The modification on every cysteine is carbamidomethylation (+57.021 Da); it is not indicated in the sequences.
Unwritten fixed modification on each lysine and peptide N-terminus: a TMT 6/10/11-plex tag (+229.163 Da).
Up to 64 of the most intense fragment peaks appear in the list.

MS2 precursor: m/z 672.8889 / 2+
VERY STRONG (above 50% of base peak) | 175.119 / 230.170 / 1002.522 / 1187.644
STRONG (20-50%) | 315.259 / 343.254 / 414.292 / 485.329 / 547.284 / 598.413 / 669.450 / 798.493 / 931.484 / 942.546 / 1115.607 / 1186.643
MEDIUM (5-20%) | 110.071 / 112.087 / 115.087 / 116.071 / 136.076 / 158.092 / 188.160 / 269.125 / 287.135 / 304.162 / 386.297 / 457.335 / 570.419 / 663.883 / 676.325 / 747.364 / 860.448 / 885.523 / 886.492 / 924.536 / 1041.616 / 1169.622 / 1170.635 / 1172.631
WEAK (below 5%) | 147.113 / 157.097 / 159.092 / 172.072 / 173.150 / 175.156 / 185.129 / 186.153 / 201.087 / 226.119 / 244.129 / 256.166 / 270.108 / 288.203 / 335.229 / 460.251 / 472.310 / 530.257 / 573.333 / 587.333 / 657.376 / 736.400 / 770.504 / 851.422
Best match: LAAIAESGVER (confidence 99%)
Calculated mass: 1343.7612 Da
Error: +1.5 ppm
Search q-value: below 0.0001
Precursor neutral mass: 1343.763 Da
Order not shown by the fragments: none
Peaks accounted for:
  112.087 Imm-R-NH3
  157.097 int(GV)
  158.092 y1-NH3
  175.119 y1
  185.129 int(AI)
  201.087 int(AE)
  226.119 int(SGV-H2O)
  230.170 cleaved tag
  244.129 int(SGV)
  256.166 int(AAI)
  287.135 y2-NH3
  304.162 y2
  315.259 a1
  343.254 b1
  386.297 a2
  414.292 b2
  457.335 a3
  460.251 y4
  485.329 b3
  530.257 y5-NH3
  547.284 y5
  570.419 a4
  598.413 b4
  663.883 parent-H2O++
  669.450 b5
  676.325 y6
  747.364 y7
  798.493 b6
  860.448 y8
  885.523 b7
  924.536 b8-H2O
  931.484 y9
  942.546 b8
  1002.522 y10
  1041.616 b9

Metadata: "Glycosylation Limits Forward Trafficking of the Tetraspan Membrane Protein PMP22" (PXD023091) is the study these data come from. Source species: Homo sapiens. Sample conditions: strain: HEK293; material: cell lysate; treatment: anti-myc co-immunoprecipitation (PMP22 bait); extract: anti-myc immunoprecipitate; method: TMT 6-plex, MudPIT LC-MS/MS. The proteins had been digested by trypsin. Which fragmentation method? HCD.